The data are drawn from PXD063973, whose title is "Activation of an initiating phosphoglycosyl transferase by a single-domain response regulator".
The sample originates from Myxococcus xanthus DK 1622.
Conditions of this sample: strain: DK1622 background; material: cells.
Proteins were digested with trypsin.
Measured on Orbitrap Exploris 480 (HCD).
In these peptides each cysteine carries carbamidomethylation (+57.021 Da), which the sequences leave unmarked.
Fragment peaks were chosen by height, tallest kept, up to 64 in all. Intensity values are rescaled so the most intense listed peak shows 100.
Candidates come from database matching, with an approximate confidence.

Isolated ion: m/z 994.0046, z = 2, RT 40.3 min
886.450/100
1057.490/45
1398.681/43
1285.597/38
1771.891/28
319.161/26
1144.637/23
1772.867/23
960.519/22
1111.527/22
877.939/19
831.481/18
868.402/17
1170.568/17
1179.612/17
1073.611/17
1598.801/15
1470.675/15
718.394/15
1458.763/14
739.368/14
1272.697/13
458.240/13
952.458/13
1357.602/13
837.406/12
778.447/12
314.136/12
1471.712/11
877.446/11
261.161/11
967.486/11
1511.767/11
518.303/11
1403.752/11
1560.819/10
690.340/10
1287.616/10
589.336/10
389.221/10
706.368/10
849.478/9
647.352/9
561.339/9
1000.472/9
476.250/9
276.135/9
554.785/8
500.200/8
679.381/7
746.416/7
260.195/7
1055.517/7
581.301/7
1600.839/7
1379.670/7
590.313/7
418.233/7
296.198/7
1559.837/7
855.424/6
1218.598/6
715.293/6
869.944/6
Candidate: IFQSLLDLGYMSTEELK (confidence 0.99)
Elemental formula: C90H143N19O29S | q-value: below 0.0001 | Organism: Myxococcus xanthus | Observed mass: 1985.995 Da | Residues the ladder does not order: I1-F2, S12-E14, L16-K17
Peak assignments:
886.450/100 unassigned
1057.490/45 y9
1398.681/43 y12
1285.597/38 y11
1771.891/28 unassigned
319.161/26 unassigned
1144.637/23 unassigned
1772.867/23 unassigned
960.519/22 unassigned
1111.527/22 unassigned
877.939/19 unassigned
831.481/18 unassigned
868.402/17 unassigned
1170.568/17 y10
1179.612/17 unassigned
1073.611/17 unassigned
1598.801/15 b14
1470.675/15 unassigned
718.394/15 unassigned
1458.763/14 unassigned
739.368/14 unassigned
1272.697/13 unassigned
458.240/13 b4-H2O
952.458/13 unassigned
1357.602/13 unassigned
837.406/12 y7
778.447/12 unassigned
314.136/12 unassigned
1471.712/11 unassigned
877.446/11 unassigned
261.161/11 b2
967.486/11 unassigned
1511.767/11 y13
518.303/11 unassigned
1403.752/11 unassigned
1560.819/10 unassigned
690.340/10 unassigned
1287.616/10 unassigned
589.336/10 b5
389.221/10 b3
706.368/10 y6
849.478/9 unassigned
647.352/9 unassigned
561.339/9 a5
1000.472/9 y8
476.250/9 b4
276.135/9 unassigned
554.785/8 unassigned
500.200/8 unassigned
679.381/7 unassigned
746.416/7 unassigned
260.195/7 y2
1055.517/7 unassigned
581.301/7 unassigned
1600.839/7 unassigned
1379.670/7 unassigned
590.313/7 unassigned
418.233/7 unassigned
296.198/7 unassigned
1559.837/7 unassigned
855.424/6 y15-NH3^2
1218.598/6 unassigned
715.293/6 unassigned
869.944/6 unassigned